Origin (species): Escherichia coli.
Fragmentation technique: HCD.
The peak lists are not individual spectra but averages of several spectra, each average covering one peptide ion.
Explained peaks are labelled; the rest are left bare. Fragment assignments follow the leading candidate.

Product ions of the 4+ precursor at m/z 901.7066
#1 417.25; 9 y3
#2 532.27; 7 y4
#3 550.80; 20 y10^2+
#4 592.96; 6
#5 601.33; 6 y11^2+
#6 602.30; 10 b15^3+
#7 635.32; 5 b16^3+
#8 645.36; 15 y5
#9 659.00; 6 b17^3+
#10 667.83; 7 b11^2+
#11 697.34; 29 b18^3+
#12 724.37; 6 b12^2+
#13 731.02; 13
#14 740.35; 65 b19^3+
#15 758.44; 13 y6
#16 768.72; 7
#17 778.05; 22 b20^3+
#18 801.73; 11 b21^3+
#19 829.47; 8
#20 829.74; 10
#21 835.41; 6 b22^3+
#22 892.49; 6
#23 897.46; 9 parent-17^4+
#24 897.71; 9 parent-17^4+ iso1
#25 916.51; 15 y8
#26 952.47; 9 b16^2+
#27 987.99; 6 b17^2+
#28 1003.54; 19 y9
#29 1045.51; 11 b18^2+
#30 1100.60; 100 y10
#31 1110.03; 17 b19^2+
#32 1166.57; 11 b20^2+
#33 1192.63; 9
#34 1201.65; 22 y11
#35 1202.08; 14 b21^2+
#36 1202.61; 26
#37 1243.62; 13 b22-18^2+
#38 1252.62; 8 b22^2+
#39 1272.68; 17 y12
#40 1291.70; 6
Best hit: HMRELLTQMGHLYGHVADELATPSSAILDIER (prob. 99%)
Elemental formula: C156H251N45O49S2; Species: Escherichia coli; Order not fixed by the main ion series: H1-H11, Y13-H15, S25-A26, I30-R32